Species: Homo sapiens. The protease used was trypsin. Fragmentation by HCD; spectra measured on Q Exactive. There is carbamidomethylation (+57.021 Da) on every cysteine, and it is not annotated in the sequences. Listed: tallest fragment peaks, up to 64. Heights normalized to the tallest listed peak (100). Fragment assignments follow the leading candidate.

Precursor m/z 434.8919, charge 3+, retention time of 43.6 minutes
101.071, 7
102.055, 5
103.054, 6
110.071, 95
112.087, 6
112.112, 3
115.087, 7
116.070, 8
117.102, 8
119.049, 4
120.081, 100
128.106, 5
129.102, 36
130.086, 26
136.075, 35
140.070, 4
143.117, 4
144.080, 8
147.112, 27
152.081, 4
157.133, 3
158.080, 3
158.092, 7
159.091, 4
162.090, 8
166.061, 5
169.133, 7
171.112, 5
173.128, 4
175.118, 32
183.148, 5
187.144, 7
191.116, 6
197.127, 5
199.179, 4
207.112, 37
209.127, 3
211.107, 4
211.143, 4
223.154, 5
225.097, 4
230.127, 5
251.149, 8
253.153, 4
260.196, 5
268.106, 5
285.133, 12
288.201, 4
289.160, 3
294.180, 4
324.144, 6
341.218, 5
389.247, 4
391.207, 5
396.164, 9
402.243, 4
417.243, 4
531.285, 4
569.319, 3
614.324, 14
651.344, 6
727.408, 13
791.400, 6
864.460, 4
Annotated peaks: 175.118 -> y1 | 289.160 -> y2 | 402.243 -> y3 | 531.285 -> y4 | 791.400 -> y6 | 158.092 -> y1-NH3 | 614.324 -> y5-CH4SO | 727.408 -> y6-CH4SO | 864.460 -> y7-CH4SO | 211.107 -> b2-NH3 | 101.071 -> immonium Q | 102.055 -> immonium E | 110.071 -> immonium H | 112.087 -> immonium R-NH3 | 120.081 -> immonium F
Peptide matches:
#1 VQFHLM[Oxidation]ELNR [very high, 99%]
Modifications: oxidation on M6
Formula: C57H91N17O16S
Calculated monoisotopic mass: 1301.6550 Da
Precursor error: -0.9 ppm
Intensity explained: 43%
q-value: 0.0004
From protein: FAST kinase domain-containing protein 1, mitochondrial (FASTKD1, Q53R41)
Location: 658-667
Species: Homo sapiens
Order not fixed by the main ion series: V1-H4, L5-M6